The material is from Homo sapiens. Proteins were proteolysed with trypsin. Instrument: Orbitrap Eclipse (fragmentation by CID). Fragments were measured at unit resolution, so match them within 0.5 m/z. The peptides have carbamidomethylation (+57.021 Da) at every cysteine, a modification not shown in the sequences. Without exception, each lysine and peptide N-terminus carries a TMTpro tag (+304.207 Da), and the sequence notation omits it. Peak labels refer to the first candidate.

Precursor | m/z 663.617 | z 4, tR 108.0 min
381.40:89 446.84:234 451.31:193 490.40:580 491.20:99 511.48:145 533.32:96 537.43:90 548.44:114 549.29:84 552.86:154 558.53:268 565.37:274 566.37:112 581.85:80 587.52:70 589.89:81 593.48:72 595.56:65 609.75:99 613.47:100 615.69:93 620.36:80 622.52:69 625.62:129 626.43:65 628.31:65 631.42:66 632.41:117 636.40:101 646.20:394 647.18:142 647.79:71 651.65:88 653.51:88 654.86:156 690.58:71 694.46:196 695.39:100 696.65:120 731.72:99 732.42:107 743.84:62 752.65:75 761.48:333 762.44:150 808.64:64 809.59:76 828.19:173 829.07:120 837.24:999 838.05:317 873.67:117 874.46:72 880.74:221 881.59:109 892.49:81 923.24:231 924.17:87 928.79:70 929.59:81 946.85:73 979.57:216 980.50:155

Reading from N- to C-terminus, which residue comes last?
Lysine, i.e. K.

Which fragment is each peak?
[(837.24, "y12^2+"), (490.40, "b6^2+"), (761.48, "b4"), (565.37, "y2"), (923.24, "b14^2+"), (880.74, "y13^2+"), (979.57, "b6"), (694.46, "y3"), (451.31, "y1"), (980.50, "b6 M+1"), (762.44, "b4 M+1"), (873.67, "b13^2+"), (632.41, "b3"), (566.37, "y2 M+1"), (695.39, "y3 M+1"), (533.32, "b2"), (892.49, "b5"), (752.65, "b11^2+")]

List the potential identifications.
EVVEMSPLENAIEVLENK [99%]

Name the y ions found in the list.
y1, y2, y3, y12 and y13.

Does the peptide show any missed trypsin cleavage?
No site was missed.

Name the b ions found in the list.
b2, b3, b4, b5, b6, b11, b13 and b14.

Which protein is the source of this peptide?
Dedicator of cytokinesis protein 4 (DOCK4, Q8N1I0), residues 1462 to 1479.